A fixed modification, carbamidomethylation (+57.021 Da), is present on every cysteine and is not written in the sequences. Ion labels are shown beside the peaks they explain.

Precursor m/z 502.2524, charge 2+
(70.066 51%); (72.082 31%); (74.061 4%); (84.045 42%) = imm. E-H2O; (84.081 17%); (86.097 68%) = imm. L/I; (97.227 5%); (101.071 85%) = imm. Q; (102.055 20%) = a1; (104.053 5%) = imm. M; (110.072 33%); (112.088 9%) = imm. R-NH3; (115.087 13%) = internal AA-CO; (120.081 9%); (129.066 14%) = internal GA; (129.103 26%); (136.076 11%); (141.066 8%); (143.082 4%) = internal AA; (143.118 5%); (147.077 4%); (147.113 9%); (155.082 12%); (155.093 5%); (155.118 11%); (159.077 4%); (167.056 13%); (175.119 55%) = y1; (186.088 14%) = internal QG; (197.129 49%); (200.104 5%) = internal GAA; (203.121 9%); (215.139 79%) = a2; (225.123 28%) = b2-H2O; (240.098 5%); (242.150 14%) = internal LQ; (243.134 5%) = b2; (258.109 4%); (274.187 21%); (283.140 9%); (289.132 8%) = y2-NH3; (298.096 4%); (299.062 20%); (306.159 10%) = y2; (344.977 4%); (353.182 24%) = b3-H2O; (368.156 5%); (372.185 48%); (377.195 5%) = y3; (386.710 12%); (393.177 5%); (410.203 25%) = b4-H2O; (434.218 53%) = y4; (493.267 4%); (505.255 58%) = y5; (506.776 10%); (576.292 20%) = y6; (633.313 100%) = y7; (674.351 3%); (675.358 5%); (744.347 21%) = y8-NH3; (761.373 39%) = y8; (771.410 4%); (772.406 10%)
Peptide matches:
1) ELQGAAGAMR - 99%
Elemental formula: C40H70N14O14S
Theoretical neutral mass: 1002.4917 Da
Mass error: -1.4 ppm
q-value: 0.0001
Protein: PEGA domain-containing protein (MXAN_2481, Q1D9H2)
Residues: 169-178
Protein's organism: Myxococcus xanthus
Order not fixed by the main ion series: E1-L2

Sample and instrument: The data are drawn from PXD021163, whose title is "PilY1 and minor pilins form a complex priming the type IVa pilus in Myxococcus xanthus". The biological source of the sample is Myxococcus xanthus DK 1622. Experimental condition: strain: DK1622 derivative. Proteins were subjected to digestion with trypsin. Spectra were acquired on Q Exactive.